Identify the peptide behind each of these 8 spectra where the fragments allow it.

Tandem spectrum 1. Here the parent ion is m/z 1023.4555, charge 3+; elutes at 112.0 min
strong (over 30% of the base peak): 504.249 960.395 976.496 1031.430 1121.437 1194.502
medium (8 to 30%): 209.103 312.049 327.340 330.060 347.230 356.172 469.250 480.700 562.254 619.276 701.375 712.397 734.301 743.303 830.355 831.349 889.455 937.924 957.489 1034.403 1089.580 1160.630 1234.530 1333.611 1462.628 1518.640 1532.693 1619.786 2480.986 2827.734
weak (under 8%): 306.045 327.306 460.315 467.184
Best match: AHFIMDDPAGNSYLQNVYAPEDDPEMK selected as M+1
How sure: uncertain, 60%
Competing matches: AHFIMDDPAGNSYLQN(deam)VYAPEDDPEMK - outside chance, 15%; AHFIMDDPAGNSYLQ(deam)NVYAPEDDPEMK - outside chance, 15%
Fragment assignments under the best match:
b2	209.103
b3	356.172
b4	469.250
y8(2+)	480.700
y4	504.249
y5	619.276
y6	734.301
b7	830.355
y8	960.395
y9	1031.430
y10	1194.502
y22(2+)	1234.530
y13-NH3	1518.640
b14	1532.693

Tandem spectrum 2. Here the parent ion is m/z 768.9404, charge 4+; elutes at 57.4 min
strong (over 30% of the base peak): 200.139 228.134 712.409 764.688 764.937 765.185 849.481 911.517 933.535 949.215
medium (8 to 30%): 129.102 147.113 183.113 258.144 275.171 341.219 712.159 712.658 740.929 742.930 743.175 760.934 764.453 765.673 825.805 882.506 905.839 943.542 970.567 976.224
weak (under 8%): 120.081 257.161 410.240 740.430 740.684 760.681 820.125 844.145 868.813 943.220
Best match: NLLSVAYKNVIGARRASWRIISSIEQK
How sure: probable, 90%
Competing matches: none in contention
Cleavages seen: 8 of 26
Fragment assignments:
y1-H2O	129.102
y1	147.113
a2	200.139
b2	228.134
y2-H2O	257.161
y2-NH3	258.144
y2	275.171
b3	341.219
b4-H2O	410.240
y25(4+)	712.159
y25(4+) M+1	712.409
y25(4+) M+2	712.658
y26(4+)	740.430
y26(4+) M+1	740.684
y26(4+) M+2	740.929
p-NH3(4+)	764.688
p-NH3(4+) M+1	764.937
p-NH3(4+) M+2	765.185
y21(3+)	825.805
y22(3+)	849.481
y23(3+)	882.506
y24(3+)	911.517
b25(3+)	933.535
y25(3+)	949.215
b26(3+)	976.224

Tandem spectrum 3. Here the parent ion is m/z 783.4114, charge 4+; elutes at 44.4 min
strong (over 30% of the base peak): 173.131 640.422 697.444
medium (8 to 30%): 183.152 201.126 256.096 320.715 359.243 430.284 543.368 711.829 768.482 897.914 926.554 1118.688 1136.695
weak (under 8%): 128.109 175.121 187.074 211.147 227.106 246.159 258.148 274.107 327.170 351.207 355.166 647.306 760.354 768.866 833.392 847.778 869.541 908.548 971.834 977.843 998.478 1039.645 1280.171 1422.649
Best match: AQEQRLGIRISMSHEEEPLGTAGPLALAR
How sure: probable, 90%
Competing matches: none in contention
Cleavages seen: 11 of 28
Fragment assignments:
internal-IS-CO	173.131
y1	175.121
internal-PL-CO	183.152
internal-IS	201.126
internal-PL	211.147
internal-EP	227.106
y2	246.159
y6(2+)	320.715
internal-TAGP	327.170
y3	359.243
y4	430.284
y5	543.368
y6	640.422
y7	697.444
y8	768.482
y10-H2O	908.548
y10	926.554
y11	1039.645
y12-H2O	1118.688
y12	1136.695

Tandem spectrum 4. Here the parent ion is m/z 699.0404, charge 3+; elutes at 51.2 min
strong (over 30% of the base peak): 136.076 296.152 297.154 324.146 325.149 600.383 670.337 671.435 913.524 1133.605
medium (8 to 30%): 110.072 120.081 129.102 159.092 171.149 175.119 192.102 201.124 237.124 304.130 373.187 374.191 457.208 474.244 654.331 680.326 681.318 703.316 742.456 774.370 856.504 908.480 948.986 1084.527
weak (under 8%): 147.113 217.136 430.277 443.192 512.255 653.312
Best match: (ac)-VDSLLKYTGYGNAAGLLAAR
How sure: probable, 90%
Competing matches: none in contention
Cleavages seen: 7 of 19
Fragment assignments:
immonium Y	136.076
y1	175.119
y4	430.277
y6	600.383
y8	742.456
y9	856.504
y10	913.524
y12	1133.605

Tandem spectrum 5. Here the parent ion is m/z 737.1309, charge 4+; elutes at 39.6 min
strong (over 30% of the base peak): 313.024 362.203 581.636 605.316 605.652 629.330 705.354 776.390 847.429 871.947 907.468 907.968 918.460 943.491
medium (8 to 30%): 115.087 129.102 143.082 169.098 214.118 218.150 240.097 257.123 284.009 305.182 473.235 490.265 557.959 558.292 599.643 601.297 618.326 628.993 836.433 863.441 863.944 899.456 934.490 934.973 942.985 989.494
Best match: QQAYRDKLAQQQAAAAAAAAAAASQQGSAK selected as M+1
How sure: probable, 90%
Competing matches: none in contention
Cleavages seen: 15 of 29
Fragment assignments:
internal-AA-CO	115.087
y1-H2O	129.102
internal-AA	143.082
internal-AAA	214.118
y2	218.150
b2-NH3	240.097
b2	257.123
y3	305.182
y4	362.203
y5-NH3	473.235
y5	490.265
b15(3+)	557.959
b15(3+) M+1	558.292
b16(3+)	581.636
y6-NH3	601.297
b17(3+)	605.316
b17(3+) M+1	605.652
y6	618.326
b18(3+)	628.993
b18(3+) M+1	629.330
y7	705.354
y8	776.390
b15(2+)	836.433
y9	847.429
b16-NH3(2+)	863.441
b16-NH3(2+) M+1	863.944
b16(2+)	871.947
b17(2+)	907.468
b17(2+) M+1	907.968
y10	918.460
b18(2+)	942.985
b18(2+) M+1	943.491
y11	989.494

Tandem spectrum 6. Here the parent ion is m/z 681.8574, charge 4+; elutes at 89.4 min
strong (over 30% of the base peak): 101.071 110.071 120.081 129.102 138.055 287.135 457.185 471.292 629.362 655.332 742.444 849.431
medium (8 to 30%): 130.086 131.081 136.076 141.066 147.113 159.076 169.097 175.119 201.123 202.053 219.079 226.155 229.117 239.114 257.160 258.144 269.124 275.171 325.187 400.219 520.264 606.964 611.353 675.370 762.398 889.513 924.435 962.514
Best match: AM(ox)HTPKPAVGEEKDINTFLGTPVQK
How sure: probable, 90%
Competing matches: none in contention
Cleavages seen: 8 of 24
Fragment assignments:
immonium Q	101.071
immonium H	110.071
immonium F	120.081
y1-H2O	129.102
y1-NH3	130.086
internal-GT-CO	131.081
internal-GT-H2O	141.066
y1	147.113
internal-GT	159.076
internal-PA	169.097
internal-DI-CO	201.123
b2	219.079
internal-PK	226.155
internal-DI	229.117
internal-HT	239.114
y2-H2O	257.160
y2-NH3	258.144
y2	275.171
internal-PVQ	325.187
b4	457.185
y4	471.292
y6-H2O	611.353
y6	629.362
y7	742.444
y8	889.513

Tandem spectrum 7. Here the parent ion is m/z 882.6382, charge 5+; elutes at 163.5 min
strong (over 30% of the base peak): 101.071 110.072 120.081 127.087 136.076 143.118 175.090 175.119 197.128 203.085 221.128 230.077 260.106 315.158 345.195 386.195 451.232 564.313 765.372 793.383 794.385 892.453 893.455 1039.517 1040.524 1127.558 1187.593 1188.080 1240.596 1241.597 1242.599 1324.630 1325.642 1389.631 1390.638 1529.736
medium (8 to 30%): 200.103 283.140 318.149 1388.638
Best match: (carb)-ESYSIYVYKVLKQVHPDTGISSKAMGIMNSFVNDIFER
How sure: uncertain, 60%
Competing matches: none in contention
Fragment assignments:
immonium Q	101.071
immonium H	110.072
immonium F	120.081
immonium Y	136.076
y1	175.119
internal-AMG	260.106
y3	451.232
y4	564.313
y6	793.383
y7	892.453
y8	1039.517
y10	1240.596
y24-H2O(2+)	1324.630

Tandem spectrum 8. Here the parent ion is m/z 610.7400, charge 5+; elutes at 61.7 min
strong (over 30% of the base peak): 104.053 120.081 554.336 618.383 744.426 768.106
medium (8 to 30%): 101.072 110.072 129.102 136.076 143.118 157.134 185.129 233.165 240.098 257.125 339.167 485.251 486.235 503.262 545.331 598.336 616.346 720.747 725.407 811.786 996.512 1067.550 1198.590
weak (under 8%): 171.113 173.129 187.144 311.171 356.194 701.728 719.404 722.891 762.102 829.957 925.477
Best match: QQVFIMAATN(deam)RPDIIDPAILRPGRLDK
How sure: uncertain, 50%
Competing matches: QQVFIMAATNRPDIIDPAILRPGRLDK selected as M+1 - outside chance, 10%
Deamidation and a 13C precursor both add about 1 Da.
Fragment assignments under the best match:
a1	101.072
immonium M	104.053
immonium F	120.081
y1-H2O	129.102
internal-AI-CO	157.134
internal-AI	185.129
b2-NH3	240.098
b2	257.125
b3-NH3	339.167
b3	356.194
b4-H2O	485.251
b4-NH3	486.235
b4	503.262
b5-H2O	598.336
b5	616.346
y11(2+)	618.383

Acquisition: Species of origin: Homo sapiens. The digest was prepared with trypsin. MS/MS fragmentation: HCD.